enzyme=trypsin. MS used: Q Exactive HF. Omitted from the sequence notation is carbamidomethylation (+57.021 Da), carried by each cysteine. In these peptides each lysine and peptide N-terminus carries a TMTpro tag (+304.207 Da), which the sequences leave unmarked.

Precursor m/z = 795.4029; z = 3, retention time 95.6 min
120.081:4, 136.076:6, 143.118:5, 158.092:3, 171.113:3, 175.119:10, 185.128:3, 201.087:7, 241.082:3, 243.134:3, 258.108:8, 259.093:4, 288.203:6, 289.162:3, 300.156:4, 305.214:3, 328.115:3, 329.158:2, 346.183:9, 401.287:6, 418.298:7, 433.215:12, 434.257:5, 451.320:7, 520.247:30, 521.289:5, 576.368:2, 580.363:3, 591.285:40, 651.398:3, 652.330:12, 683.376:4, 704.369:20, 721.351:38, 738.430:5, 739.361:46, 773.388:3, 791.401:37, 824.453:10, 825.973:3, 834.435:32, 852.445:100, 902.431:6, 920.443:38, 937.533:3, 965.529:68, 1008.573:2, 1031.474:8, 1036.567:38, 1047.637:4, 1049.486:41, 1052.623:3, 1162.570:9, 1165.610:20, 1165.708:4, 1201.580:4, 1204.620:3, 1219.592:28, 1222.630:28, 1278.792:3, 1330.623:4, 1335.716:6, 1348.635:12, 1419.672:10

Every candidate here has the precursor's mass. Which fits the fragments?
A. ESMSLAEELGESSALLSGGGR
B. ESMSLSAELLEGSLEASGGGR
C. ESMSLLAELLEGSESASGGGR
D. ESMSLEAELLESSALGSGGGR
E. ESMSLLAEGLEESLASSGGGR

It's E: ESMSLLAEGLEESLASSGGGR. Matched ions (b and y): 9 for A, 9 for B, 16 for C, 9 for D and 24 for E.

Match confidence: secure, 99%
Peak assignments: int(GL-CO) (143.118), y1-NH3+ (158.092), int(GL) (171.113), y1+ (175.119), int(LA) (185.128), int(AE) (201.087), int(EE-H2O) (241.082), int(LE) (243.134), int(AEG) (258.108), int(EE) (259.093), y3+ (289.162), int(EGL) (300.156), intact tag (305.214), y4-NH3+ (329.158), y4+ (346.183), y5+ (433.215), b1+ (434.257), y6+ (520.247), b2+ (521.289), y7+ (591.285), b3+ (652.330), y8+ (704.369), b4-H2O+ (721.351), b4+ (739.361), y9-H2O+ (773.388), y9+ (791.401), a5+ (824.453), b5-H2O+ (834.435), b5+ (852.445), y10-H2O+ (902.431), y10+ (920.443), a6+ (937.533), b6+ (965.529), a7+ (1008.573), y11-H2O+ (1031.474), b7+ (1036.567), y11+ (1049.486), y12+ (1162.570), b8+ (1165.610), y13-H2O+ (1201.580), b9-H2O+ (1204.620), y13+ (1219.592), b9+ (1222.630), y14-H2O+ (1330.623), b10+ (1335.716), y14+ (1348.635), y15+ (1419.672)